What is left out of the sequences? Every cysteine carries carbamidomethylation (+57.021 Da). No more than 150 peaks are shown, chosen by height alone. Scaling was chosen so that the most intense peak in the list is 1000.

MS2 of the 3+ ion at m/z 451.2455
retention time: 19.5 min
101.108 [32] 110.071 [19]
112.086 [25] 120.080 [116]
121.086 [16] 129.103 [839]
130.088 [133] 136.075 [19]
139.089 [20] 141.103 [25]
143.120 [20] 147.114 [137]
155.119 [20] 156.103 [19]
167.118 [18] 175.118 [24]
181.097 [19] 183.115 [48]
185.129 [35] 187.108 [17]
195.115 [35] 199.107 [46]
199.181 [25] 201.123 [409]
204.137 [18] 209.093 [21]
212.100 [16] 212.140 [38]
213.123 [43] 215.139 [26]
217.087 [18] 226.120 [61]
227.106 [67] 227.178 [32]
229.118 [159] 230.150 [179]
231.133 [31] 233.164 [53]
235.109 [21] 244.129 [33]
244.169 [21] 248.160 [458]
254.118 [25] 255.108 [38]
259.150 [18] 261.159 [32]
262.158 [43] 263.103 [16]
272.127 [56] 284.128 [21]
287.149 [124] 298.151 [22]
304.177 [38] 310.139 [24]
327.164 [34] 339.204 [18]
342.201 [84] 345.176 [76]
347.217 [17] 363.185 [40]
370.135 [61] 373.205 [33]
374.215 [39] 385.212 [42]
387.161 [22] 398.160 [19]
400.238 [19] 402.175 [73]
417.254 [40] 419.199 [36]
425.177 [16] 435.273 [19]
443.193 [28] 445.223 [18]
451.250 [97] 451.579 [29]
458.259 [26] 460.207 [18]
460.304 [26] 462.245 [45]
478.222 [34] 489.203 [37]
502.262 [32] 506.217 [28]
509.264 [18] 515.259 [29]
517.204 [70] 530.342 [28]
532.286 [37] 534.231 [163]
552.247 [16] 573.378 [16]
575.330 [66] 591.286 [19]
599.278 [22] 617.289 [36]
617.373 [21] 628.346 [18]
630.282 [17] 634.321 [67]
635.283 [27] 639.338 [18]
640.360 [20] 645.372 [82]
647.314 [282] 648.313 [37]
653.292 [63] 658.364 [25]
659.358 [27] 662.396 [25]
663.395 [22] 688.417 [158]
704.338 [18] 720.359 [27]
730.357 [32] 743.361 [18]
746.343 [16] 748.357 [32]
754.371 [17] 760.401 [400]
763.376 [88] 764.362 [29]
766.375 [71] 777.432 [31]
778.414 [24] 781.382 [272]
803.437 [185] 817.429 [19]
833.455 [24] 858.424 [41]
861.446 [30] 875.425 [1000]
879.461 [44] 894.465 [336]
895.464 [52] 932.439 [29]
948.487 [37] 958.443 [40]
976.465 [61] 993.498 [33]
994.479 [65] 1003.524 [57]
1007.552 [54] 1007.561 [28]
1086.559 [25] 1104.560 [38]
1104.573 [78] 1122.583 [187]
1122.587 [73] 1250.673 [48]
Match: TKDLLFRDDTK (very strong)
Chemical formula: C59H98N16O20
Calculated mass: 1350.7143 Da
Error: +0.3 ppm
Matched intensity: 38%
Backbone bonds with an ion: 10 of 10
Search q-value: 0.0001
Observed mass: 1350.715 Da
Residues whose order the peaks leave open: none
Fragment annotation:
immonium K: 101.11
immonium R-NH3: 112.09
immonium F: 120.08
y(1)-H2O: 129.10
y(1)-NH3: 130.09
y(1): 147.11
b(2)-H2O: 212.14
b(2)-NH3: 213.12
b(2): 230.15
y(2)-NH3: 231.13
y(2): 248.16
b(3)-H2O: 327.16
int. DLL: 342.20
b(3): 345.18
y(3): 363.19
int. RDD: 387.16
b(4): 458.26
y(4)-H2O: 460.21
y(4): 478.22
int. LLFR: 530.34
int. LFRD: 532.29
int. FRDD: 534.23
y(5)-NH3: 617.29
y(5): 634.32
y(6)-H2O: 763.38
y(6)-NH3: 764.36
y(6): 781.38
y(7): 894.47
y(7) isotope: 895.46
y(8): 1007.55
b(9)-H2O: 1086.56
b(9): 1104.57
y(9): 1122.58
y(10): 1250.67

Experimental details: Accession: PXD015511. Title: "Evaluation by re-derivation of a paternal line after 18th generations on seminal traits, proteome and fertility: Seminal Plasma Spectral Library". The origin of the sample is Oryctolagus cuniculus. Pooled seminal plasma was resolved by 1D SDS-PAGE into 5 slices, in-gel trypsin digested, and analysed by nano-LC (C18, 30 min gradient) on a TripleTOF 5600 in data-dependent acquisition for a spectral library. Sample conditions: strain: paternal line R; material: seminal plasma; extract: 1D SDS-PAGE gel slices, in-gel trypsin digest. The digesting enzyme was trypsin. The measurements were made on TripleTOF 5600.